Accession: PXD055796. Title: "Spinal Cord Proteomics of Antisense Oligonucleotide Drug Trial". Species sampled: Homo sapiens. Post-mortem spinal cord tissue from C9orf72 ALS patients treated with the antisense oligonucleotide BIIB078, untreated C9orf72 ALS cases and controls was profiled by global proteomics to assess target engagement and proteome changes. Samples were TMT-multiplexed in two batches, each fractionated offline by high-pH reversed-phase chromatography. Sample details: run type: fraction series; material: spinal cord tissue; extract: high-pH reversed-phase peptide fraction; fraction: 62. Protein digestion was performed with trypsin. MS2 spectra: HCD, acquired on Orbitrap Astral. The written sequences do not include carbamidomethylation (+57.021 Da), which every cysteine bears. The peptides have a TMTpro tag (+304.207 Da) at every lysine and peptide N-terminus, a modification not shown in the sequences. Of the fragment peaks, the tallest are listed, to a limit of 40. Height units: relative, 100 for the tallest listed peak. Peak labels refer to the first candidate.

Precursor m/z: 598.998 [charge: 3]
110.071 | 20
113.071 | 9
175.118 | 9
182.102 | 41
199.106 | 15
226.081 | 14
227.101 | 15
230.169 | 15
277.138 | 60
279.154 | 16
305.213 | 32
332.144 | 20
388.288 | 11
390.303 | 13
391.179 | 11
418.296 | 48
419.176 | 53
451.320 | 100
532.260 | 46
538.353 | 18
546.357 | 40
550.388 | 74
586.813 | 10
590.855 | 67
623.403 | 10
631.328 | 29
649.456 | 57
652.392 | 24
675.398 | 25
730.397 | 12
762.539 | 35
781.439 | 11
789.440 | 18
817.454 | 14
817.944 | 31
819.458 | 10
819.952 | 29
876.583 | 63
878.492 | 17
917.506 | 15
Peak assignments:
y1	451.320
y2	538.353
y3	652.392
y4	781.439
y5	878.492
b1	418.296
b2	546.357
b3	675.398
b4	789.440
b5	917.506
a1	390.303
intact tag	305.213
Ranked matches:
1. IQENQPENSK (almost certain, 99%)
Modified residues: only the fixed ones
Elemental formula: C64[13C]14H129N17[15N]4O26
Calculated monoisotopic mass: 1793.9769 Da
Explained intensity: 31%
Organism: Homo sapiens
Observed mass: 1793.972 Da